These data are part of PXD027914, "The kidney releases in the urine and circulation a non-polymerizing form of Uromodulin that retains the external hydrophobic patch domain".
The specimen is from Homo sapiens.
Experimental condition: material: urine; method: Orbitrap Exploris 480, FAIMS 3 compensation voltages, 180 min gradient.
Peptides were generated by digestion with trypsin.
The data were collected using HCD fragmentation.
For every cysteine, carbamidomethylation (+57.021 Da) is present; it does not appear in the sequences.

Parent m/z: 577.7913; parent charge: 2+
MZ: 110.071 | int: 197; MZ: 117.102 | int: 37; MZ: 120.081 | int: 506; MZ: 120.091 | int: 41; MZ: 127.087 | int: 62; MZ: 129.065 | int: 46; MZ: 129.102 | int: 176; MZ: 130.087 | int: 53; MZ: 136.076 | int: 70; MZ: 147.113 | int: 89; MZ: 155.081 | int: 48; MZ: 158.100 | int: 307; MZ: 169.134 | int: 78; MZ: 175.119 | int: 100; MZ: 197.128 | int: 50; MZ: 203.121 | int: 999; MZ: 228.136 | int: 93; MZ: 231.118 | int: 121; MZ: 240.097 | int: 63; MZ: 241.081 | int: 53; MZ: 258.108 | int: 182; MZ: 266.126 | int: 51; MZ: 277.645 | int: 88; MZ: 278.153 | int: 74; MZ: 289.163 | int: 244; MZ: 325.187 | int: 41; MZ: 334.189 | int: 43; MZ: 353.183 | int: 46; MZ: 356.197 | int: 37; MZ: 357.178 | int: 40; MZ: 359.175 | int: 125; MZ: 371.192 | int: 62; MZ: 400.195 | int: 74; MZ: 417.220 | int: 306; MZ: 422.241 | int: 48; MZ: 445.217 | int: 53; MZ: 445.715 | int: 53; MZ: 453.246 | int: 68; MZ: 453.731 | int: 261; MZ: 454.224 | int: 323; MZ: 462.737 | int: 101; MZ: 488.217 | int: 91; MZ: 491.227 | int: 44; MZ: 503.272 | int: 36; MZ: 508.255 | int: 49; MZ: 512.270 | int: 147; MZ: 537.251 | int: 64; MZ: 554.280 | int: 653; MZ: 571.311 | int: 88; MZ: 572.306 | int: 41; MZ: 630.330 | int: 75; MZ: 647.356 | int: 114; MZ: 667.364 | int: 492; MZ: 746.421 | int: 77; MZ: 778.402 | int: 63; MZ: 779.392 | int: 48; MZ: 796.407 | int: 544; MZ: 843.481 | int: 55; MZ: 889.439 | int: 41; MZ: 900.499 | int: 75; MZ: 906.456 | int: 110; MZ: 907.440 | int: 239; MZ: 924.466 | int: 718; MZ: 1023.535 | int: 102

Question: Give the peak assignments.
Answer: 175.119 is y1 +R | 289.163 is y3 +GG | 417.220 is y4 +Q | 554.280 is y5 +H | 277.645 is y5^2 | 667.364 is y6 +L | 334.189 is y6^2 | 796.407 is y7 +E | 924.466 is y8 +Q | 462.737 is y8^2 | 1023.535 is y9 +V | 512.270 is y9^2 | 231.118 is b2 +MV | 359.175 is b3 +Q | 488.217 is b4 +E | 400.195 is y4-NH3 | 537.251 is y5-NH3 | 778.402 is y7-H2O | 906.456 is y8-H2O | 907.440 is y8-NH3 | 453.731 is y8-H2O^2 | 454.224 is y8-NH3^2 | 203.121 is a2 | 228.136 is internal VQ | 240.097 is internal QE-H2O | 258.108 is internal QE | 266.126 is internal HQ | 353.183 is internal QEL-H2O | 357.178 is internal VQE | 371.192 is internal QEL | 508.255 is internal QELH | 110.071 is immonium H

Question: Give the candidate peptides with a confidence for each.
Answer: MVQELHQGGR (very high, 99%)

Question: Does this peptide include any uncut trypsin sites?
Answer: None were missed.

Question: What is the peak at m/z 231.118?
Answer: The annotation at m/z 231.118 is b2, which stands for the first 2 residues (MV), charge 1+.

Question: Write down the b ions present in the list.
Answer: b2, b3 and b4.